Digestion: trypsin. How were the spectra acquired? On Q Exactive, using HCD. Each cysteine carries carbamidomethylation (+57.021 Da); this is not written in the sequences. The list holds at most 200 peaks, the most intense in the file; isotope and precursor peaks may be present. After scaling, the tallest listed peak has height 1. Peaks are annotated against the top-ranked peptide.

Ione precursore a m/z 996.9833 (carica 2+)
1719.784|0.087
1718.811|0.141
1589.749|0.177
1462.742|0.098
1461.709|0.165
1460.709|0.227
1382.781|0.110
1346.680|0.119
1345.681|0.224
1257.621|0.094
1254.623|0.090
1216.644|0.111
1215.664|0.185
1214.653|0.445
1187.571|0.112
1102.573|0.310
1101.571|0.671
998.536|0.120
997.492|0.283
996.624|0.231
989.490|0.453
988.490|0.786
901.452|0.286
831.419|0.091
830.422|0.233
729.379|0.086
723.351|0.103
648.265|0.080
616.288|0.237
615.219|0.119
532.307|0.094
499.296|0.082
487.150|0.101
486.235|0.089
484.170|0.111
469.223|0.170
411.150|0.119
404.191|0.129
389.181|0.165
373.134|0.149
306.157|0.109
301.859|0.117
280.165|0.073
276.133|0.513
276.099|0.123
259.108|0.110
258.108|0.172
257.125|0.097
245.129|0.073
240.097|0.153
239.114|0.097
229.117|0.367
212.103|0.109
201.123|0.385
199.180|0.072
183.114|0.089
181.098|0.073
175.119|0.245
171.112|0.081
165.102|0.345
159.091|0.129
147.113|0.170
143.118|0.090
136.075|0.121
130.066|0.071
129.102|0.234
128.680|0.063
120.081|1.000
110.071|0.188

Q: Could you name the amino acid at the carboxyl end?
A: Residue: arginine (R).

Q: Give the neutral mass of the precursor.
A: 1991.952 Da, where the mass equals 2 times (m/z − 1.00728).

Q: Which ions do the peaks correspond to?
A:
120.081	Imm-F
136.075	Imm-Y
175.119	y1
201.123	internal-LS
240.097	internal-QE-18
245.129	internal-ML
257.125	internal-QQ
258.108	internal-QE
276.133	b2
306.157	y2
373.134	internal-QED
404.191	b3
469.223	y3
486.235	y8-17(2+)
616.288	y4
648.265	b5
729.379	y5
830.422	y6
831.419	y6 13C
901.452	y7
988.490	y8
989.490	y8 13C
1101.571	y9
1102.573	y9 13C
1214.653	y10
1215.664	y10 13C
1345.681	y11
1346.680	y11 13C
1460.709	y12
1461.709	y12 13C
1589.749	y13

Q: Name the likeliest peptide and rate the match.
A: FQQEDMLLSATLFYMR
Confidence in the match: almost certain

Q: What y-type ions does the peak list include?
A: y1, y2, y3, y4, y5, y6, y7, y8, y9, y10, y11, y12 and y13.